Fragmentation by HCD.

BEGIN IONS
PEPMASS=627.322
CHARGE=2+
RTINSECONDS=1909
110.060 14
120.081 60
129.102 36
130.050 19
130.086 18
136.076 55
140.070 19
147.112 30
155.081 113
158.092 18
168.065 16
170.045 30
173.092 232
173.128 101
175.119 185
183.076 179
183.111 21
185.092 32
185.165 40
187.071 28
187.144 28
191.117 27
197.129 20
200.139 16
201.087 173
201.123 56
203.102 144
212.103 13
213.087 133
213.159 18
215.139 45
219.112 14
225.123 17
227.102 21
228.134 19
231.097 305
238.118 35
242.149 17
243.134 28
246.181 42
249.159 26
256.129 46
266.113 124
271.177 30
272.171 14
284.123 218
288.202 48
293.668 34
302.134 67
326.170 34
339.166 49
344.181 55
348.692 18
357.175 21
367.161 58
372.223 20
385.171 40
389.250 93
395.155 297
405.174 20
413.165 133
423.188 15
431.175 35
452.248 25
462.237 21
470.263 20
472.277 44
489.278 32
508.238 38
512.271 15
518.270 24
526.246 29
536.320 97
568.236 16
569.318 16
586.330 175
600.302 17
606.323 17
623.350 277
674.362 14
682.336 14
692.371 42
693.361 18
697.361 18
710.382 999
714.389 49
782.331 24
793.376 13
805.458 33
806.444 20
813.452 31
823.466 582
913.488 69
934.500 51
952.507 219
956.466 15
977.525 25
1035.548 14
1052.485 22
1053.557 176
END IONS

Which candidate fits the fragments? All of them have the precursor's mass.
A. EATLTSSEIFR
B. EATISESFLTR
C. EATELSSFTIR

Option C.

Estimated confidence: confident
Annotation: y6 (710.382), y7 (823.466), TE internal (231.097), y5 (623.350), a2 (173.092), y8 (952.507), b3-H2O (284.123), y1 (175.119), b2-H2O (183.076), y9 (1053.557), b2 (201.087), TE-CO internal (203.102), TE-H2O internal (213.087), b4-H2O (413.165), LS-CO internal (173.128), y4 (536.320), y3 (389.250), b3 (302.134), immonium F (120.081), LS internal (201.123), TEL internal (344.181), y8-H2O (934.500), y2 (288.202), TI internal (215.139), y6-H2O (692.371), b4 (431.175), TEL-H2O internal (326.170), y7-H2O (805.458), y2-NH3 (271.177), b5-H2O (526.246), TI-CO internal (187.144), EL internal (243.134), LS-H2O internal (183.111), y3-NH3 (372.223), TI-H2O internal (197.129), y7-NH3 (806.444), y1-NH3 (158.092), y6-NH3 (693.361), y5-NH3 (606.323), EL-H2O internal (225.123), SSFT internal (423.188), y9-H2O (1035.548)